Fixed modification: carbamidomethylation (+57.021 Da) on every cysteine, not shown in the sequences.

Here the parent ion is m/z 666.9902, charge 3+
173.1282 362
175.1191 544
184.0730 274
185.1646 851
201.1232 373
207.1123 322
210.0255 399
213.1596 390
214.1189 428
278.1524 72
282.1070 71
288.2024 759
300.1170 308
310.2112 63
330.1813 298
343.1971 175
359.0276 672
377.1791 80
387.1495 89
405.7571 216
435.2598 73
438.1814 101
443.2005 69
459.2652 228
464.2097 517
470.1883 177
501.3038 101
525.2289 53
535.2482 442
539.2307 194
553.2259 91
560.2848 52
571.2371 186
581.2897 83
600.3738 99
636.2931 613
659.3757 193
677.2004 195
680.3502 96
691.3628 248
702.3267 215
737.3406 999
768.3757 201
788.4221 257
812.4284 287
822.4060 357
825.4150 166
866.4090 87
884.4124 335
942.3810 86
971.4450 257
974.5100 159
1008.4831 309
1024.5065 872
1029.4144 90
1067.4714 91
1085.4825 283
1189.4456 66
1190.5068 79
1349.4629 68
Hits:
1) VLPSDSTTLNSFTTASSDR (confidence 99%)
Calculated mass: 1997.9542 Da | Precursor mass error: -2.7 ppm | Matched intensity: 39% | Bonds covered: 11 of 18 | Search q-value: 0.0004 | Protein match: Inter-alpha-trypsin inhibitor heavy chain H2 (LOC106609267, A0A1S3SG78) | Position in protein: 524-542 | Observed mass: 1997.949 Da
Peak identities:
y1: 175.1191
a2: 185.1646
b2: 213.1596
PSD-H2O internal: 282.1070
PSD internal: 300.1170
b3: 310.2112
y3: 377.1791
PSDS internal: 387.1495
y4: 464.2097
y5: 535.2482
b6-H2O: 581.2897
y6: 636.2931
y7: 737.3406
y8-H2O: 866.4090
y8: 884.4124
y9: 971.4450
y10-H2O: 1067.4714
y10: 1085.4825

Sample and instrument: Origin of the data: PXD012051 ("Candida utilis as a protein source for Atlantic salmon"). Sample: Salmo salar. Conditions of this sample: material: blood plasma. Protease for the digest: trypsin. Spectra were acquired on Q Exactive.